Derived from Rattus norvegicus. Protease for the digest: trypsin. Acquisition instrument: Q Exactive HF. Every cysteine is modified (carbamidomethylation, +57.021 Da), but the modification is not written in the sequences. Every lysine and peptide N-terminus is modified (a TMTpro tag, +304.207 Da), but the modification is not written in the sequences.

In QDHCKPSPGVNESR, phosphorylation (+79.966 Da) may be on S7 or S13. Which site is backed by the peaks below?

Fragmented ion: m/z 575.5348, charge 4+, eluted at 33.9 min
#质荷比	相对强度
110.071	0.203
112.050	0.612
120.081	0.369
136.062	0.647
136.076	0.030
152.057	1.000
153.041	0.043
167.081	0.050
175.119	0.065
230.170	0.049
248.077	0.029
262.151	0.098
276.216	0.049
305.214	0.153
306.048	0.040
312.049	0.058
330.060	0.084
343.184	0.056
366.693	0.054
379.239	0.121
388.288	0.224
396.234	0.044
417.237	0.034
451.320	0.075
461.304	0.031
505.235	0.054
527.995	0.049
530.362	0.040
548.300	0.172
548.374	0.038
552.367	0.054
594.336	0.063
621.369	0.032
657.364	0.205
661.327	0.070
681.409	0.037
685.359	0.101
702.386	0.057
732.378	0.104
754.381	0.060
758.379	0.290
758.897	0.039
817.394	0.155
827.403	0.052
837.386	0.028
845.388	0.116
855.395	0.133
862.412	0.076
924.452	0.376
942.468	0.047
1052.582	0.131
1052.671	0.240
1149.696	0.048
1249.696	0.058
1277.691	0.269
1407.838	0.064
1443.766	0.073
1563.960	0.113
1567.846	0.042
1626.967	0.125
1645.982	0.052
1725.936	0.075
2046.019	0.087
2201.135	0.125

Modified at S7: QDHCKPS[+79.9663]PGVNESR. Modification at S7 explains y2 at 262.151, y6 at 661.327 and y7 at 758.379; modification at S13 does not.

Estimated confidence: 0.99
Matched peaks:
110.071 imm H
175.119 y1
262.151 y2
305.214 intact tag
343.184 b3^2
505.235 y4
548.300 b2
657.364 a3
661.327 y6
685.359 b3
758.379 y7
758.897 y11-H3PO4^2
817.394 a4
827.403 y8-H3PO4
845.388 b4
924.452 y9-H3PO4
1249.696 a5
1277.691 b5
1443.766 b7-H3PO4